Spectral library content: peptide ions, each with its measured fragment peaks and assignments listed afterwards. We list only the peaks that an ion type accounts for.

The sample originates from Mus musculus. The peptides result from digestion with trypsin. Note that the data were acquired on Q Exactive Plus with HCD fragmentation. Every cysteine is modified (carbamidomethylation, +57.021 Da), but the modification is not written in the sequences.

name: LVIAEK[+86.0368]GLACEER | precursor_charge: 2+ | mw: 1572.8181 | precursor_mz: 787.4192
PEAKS
(157.134,7) <internal IA-CO>,
(175.119,22) <y1>,
(185.129,13) <internal IA>,
(185.165,71) <a2>,
(201.087,7) <internal AE>,
(213.160,83) <b2>,
(284.199,6) <internal VIA>,
(304.161,16) <y2>,
(314.171,11) <internal IAE>,
(326.244,15) <b3>,
(385.248,6) <internal K[+86.0368]GL>,
(397.208,4) <internal AEK[+86.0368]-H2O>,
(397.283,4) <b4>,
(413.241,6) <internal VIAE>,
(415.220,8) <internal AEK[+86.0368]>,
(433.206,6) <y3>,
(524.759,5) <y8^2>,
(528.307,7) <internal IAEK[+86.0368]>,
(593.236,18) <y4>,
(664.274,31) <y5>,
(777.353,16) <y6>,
(817.358,5) <y7-NH3>,
(834.381,100) <y7>,
(1031.481,5) <y8-NH3>,
(1048.515,52) <y8>,
(1159.550,6) <y9-H2O>,
(1177.558,41) <y9>,
(1248.592,70) <y10>,
(1361.675,29) <y11>
P(correct): 0.90

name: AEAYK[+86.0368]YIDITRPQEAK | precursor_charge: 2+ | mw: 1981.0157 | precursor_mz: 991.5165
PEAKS
(129.102,6) <y1-H2O>,
(136.076,26) <Y immonium>,
(147.113,7) <y1>,
(173.092,15) <a2>,
(201.088,58) <b2>,
(207.113,9) <internal AY-CO>,
(218.149,6) <y2>,
(235.108,6) <internal AY>,
(272.124,60) <b3>,
(350.207,15) <internal YK[+86.0368]-CO>,
(355.166,7) <internal PQE>,
(378.204,21) <internal YK[+86.0368]>,
(407.194,11) <a4>,
(435.191,12) <b4>,
(449.240,20) <internal AYK[+86.0368]>,
(541.268,8) <internal YK[+86.0368]Y>,
(572.306,22) <y5>,
(631.310,6) <b5-H2O>,
(649.324,9) <b5>,
(728.410,11) <y6>,
(774.424,7) <y12^2>,
(829.456,26) <y7>,
(925.513,6) <y8-NH3>,
(942.541,39) <y8>,
(1040.536,8) <y9-NH3>,
(1057.570,61) <y9>,
(1170.653,58) <y10>,
(1333.717,100) <y11>,
(1547.841,25) <y12>
P(correct): 0.90

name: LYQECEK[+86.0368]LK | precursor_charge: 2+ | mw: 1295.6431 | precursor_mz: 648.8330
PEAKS
(101.071,17) <Q immonium>,
(129.102,23) <y1-H2O>,
(130.086,10) <y1-NH3>,
(136.076,100) <Y immonium>,
(147.113,25) <y1>,
(249.160,60) <a2>,
(260.197,10) <y2>,
(277.156,9) <b2>,
(292.129,10) <internal YQ>,
(474.330,19) <y3>,
(501.751,23) <y7-H2O^2>,
(504.216,12) <internal CEK[+86.0368]>,
(603.374,13) <y4>,
(763.404,21) <y5>,
(874.428,21) <y6-H2O>,
(892.444,32) <y6>,
(1002.498,10) <y7-H2O>,
(1003.481,31) <y7-NH3>,
(1020.516,12) <y7>,
(1165.575,11) <y8-H2O>,
(1183.566,13) <y8>
P(correct): 0.90